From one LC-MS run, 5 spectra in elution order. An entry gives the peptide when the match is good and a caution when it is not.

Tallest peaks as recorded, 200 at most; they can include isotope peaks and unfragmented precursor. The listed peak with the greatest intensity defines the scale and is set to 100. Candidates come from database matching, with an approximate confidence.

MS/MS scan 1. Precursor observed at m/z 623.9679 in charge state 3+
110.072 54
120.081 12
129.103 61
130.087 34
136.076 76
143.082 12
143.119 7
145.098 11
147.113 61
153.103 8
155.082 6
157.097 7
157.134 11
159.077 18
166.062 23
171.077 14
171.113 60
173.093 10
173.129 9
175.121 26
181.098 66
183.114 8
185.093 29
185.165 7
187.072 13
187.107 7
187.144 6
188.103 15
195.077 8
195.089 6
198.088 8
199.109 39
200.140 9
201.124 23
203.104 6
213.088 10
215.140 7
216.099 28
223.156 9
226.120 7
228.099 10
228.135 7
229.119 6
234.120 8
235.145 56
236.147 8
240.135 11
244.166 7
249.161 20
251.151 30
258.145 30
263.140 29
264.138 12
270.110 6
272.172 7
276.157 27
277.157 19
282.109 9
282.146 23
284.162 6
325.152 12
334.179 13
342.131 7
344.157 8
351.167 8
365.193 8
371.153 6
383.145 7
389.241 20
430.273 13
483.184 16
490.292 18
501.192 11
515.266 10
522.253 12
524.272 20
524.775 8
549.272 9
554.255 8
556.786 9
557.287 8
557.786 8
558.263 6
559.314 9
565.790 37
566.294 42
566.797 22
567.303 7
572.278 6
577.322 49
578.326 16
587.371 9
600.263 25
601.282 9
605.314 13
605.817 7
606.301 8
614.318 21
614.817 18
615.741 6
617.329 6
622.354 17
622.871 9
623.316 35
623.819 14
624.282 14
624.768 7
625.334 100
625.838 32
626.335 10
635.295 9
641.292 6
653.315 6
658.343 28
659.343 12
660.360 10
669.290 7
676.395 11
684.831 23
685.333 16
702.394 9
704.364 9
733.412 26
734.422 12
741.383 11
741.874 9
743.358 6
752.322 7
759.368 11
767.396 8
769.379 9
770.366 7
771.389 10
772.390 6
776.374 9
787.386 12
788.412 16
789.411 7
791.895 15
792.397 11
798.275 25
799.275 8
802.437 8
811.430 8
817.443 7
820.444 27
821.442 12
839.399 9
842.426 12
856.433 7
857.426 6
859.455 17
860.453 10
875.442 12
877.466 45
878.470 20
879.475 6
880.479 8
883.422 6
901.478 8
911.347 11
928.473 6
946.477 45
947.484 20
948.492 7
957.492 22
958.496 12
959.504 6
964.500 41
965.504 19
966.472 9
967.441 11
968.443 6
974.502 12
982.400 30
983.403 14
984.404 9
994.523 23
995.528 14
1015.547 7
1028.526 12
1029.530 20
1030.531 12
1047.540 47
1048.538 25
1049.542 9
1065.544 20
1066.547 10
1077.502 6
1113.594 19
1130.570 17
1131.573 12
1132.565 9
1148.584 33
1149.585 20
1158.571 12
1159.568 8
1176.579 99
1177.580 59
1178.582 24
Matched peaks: y1+ +R = 175.121; y5+ = 587.371; y6+ +D = 702.394; y12++ = 635.295; y13++ +V = 684.831; y14++ +I = 741.383; y15++ +T = 791.895; y16++ +T = 842.426; b2+ +DA = 187.072; b7+ = 658.343; b3-H2O+ = 270.110; b4-H2O+ = 371.153; b17-H2O++ = 839.399; a2+ = 159.077; b7+ isotope = 659.343; y13++ isotope = 685.333; y15++ isotope = 792.397
Likeliest peptide: DATTIVGDGSTQDAVNKR with a sodium ion in place of a proton (+21.982 Da); the site is not settled (prob. 0.40)

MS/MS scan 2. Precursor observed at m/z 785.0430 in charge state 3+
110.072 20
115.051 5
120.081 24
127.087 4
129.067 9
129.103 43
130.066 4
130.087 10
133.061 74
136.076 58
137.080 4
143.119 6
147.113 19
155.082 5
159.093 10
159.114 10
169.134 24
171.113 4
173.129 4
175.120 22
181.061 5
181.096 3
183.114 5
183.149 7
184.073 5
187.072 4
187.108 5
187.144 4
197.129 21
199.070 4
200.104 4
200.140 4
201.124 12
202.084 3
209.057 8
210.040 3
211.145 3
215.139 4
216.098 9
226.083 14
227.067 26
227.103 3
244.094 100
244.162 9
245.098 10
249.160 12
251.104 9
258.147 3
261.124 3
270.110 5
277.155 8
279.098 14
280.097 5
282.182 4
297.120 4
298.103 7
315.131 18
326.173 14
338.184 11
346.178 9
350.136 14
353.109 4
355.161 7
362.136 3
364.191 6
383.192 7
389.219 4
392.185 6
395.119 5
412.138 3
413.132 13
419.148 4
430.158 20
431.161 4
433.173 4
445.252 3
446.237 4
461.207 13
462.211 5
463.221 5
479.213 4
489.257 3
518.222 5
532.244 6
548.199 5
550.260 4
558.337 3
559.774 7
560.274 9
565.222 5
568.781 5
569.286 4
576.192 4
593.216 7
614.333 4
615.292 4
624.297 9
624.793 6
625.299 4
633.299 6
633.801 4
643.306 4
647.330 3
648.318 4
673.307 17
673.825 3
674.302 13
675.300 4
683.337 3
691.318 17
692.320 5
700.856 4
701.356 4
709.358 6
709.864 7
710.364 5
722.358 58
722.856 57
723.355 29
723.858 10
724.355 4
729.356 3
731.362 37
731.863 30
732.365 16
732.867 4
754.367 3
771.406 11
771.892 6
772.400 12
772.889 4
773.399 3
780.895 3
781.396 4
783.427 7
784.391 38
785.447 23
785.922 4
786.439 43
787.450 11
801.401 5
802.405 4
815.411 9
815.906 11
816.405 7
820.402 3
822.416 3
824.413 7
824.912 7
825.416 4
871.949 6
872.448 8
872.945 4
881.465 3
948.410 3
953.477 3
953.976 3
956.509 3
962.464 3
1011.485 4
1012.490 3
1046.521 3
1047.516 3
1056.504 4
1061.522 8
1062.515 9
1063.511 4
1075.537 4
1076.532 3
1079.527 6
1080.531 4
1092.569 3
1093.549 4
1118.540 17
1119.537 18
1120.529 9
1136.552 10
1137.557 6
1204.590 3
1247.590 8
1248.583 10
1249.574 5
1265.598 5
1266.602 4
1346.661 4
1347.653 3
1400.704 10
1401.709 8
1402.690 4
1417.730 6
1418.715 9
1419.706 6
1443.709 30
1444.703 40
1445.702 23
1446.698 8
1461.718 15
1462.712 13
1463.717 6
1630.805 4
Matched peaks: no ion series assigned
Likeliest peptide: unknown

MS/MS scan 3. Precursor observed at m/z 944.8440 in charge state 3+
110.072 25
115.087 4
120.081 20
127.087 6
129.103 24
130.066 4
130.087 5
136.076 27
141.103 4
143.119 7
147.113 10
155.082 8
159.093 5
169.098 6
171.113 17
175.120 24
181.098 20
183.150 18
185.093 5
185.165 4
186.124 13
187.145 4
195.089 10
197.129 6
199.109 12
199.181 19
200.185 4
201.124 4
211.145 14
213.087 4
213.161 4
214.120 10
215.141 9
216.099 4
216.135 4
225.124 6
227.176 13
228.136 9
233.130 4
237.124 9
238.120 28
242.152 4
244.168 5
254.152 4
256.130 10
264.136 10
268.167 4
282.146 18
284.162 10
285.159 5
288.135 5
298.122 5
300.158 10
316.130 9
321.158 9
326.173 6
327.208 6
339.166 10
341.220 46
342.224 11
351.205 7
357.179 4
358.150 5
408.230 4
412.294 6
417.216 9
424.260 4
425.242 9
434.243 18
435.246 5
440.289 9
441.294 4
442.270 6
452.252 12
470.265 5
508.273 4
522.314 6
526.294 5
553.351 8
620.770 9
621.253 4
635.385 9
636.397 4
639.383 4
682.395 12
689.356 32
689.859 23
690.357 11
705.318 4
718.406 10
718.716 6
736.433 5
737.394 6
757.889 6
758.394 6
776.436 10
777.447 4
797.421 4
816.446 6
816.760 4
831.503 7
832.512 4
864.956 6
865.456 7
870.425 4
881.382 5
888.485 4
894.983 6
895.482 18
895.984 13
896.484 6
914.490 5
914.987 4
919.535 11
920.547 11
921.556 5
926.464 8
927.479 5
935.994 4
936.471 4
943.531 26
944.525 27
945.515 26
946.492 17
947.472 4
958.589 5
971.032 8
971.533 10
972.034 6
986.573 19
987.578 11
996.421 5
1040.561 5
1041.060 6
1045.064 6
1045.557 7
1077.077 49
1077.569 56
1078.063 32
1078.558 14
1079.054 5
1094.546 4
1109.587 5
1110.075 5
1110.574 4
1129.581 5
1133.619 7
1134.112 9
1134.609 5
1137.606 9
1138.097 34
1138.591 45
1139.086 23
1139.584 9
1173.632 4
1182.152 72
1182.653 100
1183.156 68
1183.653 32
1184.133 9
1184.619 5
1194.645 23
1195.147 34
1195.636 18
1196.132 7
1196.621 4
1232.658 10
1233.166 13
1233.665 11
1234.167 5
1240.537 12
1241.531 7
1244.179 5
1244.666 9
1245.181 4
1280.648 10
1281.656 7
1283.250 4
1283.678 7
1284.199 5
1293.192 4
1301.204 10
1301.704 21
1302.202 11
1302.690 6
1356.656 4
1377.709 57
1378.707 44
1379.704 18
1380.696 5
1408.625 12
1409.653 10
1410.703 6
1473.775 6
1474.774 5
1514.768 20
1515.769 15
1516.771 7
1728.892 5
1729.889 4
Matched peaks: y3+ +PPA = 284.162; y5+ +LR = 553.351; y6+ +E = 682.395; y7+ +D = 797.421; y8+ +E = 926.464; y11+ +PKE = 1280.648; y12+ +P = 1377.709; y12++ = 689.356; y13+ +H = 1514.768; y13++ = 757.889; y15+ +TI = 1728.892; y15++ = 864.956; y16++ +V = 914.490; y17++ +L = 971.032; y19++ +PD = 1077.077; y20++ +L = 1133.619; y21++ +P = 1182.152; y22++ +T = 1232.658; b2+ +LG = 171.113; b3+ +P = 268.167; b5+ +TT = 470.265; y2-H2O+ = 169.098; y21-NH3++ = 1173.632; b4-H2O+ = 351.205; b5-H2O+ = 452.252; a2+ = 143.119; a5+ = 442.270; int GPT-H2O = 238.120; int GPT = 256.130; int PTT-H2O = 282.146; int PTT = 300.158; int LPD = 326.173; int GPTT = 357.179; int PDLV = 425.242; int PDLVT = 526.294; int PLPDLV = 635.385; imm(H) = 110.072; y12++ isotope = 689.859; y12++ 2nd isotope = 690.357; y13++ isotope = 758.394; y15++ isotope = 865.456; y16++ isotope = 914.987; y17++ isotope = 971.533; y17++ 2nd isotope = 972.034; y20++ isotope = 1134.112; y20++ 2nd isotope = 1134.609; y21++ isotope = 1182.653; y21++ 2nd isotope = 1183.156; y21++ 3rd isotope = 1183.653; y22++ isotope = 1233.166; y22++ 2nd isotope = 1233.665; y22++ 3rd isotope = 1234.167; y11+ isotope = 1281.656; y12+ isotope = 1378.707; y12+ 2nd isotope = 1379.704; y12+ 3rd isotope = 1380.696; y13+ isotope = 1515.769; y13+ 2nd isotope = 1516.771; y15+ isotope = 1729.889
Likeliest peptide: LGPTTPLPDLVTIHPPKEEDELRPPA (prob. 0.99)

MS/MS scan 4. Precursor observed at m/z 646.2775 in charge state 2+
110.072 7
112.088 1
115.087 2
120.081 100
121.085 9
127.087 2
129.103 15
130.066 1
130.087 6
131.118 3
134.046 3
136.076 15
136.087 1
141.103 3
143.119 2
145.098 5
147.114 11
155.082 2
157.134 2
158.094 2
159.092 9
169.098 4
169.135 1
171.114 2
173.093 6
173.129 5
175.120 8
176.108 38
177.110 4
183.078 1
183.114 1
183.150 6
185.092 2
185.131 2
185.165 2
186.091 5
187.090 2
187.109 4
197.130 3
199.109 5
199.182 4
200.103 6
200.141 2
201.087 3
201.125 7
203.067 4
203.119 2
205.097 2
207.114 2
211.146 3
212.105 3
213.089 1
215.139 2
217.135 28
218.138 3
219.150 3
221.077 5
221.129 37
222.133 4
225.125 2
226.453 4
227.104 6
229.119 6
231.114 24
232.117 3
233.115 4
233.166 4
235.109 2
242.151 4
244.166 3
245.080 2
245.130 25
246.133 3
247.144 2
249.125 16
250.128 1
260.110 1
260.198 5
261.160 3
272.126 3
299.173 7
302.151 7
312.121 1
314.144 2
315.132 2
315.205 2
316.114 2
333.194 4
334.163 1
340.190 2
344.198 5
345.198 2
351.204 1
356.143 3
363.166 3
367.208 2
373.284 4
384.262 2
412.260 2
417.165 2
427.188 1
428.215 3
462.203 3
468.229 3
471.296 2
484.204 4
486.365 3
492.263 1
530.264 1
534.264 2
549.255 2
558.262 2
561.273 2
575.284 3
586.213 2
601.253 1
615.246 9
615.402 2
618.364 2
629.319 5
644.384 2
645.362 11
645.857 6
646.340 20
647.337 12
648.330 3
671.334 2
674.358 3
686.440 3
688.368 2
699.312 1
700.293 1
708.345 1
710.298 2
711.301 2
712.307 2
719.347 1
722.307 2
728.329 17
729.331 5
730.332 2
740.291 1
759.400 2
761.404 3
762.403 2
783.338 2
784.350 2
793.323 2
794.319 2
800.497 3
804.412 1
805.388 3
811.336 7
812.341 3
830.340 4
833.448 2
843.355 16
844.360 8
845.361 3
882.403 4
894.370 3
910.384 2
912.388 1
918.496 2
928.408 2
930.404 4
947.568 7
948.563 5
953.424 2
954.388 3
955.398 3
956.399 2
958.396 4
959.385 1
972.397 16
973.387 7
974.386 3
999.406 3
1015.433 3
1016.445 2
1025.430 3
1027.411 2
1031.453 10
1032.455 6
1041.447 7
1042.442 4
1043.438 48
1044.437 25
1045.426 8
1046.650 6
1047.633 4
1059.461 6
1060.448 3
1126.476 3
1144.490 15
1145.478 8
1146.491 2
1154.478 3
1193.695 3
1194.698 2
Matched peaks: no ion series assigned
Likeliest peptide: unknown

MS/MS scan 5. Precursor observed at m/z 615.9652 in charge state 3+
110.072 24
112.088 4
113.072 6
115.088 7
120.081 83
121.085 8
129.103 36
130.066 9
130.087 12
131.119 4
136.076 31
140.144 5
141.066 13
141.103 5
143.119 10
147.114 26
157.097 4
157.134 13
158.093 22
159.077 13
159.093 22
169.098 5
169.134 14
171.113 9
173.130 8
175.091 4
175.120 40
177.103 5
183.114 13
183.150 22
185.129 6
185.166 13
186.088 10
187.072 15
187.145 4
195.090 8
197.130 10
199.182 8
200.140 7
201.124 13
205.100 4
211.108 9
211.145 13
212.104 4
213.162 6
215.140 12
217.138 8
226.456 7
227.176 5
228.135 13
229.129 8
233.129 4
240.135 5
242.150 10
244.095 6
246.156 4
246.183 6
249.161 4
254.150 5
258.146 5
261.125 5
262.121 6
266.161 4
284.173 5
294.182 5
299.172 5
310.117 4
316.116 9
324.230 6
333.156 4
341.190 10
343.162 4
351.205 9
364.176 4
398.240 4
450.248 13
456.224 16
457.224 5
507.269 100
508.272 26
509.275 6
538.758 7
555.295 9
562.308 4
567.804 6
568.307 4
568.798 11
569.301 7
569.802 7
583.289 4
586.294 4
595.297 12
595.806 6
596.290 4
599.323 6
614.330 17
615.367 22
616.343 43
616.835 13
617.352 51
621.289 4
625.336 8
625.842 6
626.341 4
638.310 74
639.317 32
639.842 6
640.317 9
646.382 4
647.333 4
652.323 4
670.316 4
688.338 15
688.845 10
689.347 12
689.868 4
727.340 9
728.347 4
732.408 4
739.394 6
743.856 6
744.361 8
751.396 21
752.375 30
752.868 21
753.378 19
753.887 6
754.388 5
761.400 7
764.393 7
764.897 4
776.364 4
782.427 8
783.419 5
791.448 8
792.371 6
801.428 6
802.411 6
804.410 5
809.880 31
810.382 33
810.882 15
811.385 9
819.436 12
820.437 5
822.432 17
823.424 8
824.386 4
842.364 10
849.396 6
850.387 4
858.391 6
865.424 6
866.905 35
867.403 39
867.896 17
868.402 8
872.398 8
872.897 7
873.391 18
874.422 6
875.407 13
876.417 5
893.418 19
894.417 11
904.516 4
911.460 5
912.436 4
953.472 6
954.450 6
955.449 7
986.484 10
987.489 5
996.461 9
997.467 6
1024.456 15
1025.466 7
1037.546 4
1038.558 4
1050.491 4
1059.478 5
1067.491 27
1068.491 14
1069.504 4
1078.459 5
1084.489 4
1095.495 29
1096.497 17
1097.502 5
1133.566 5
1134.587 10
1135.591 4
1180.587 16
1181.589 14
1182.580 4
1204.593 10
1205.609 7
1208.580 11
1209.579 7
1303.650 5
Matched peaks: no ion series assigned
Likeliest peptide: not identified

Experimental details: The proteins had been digested by trypsin. Fragmentation method: HCD.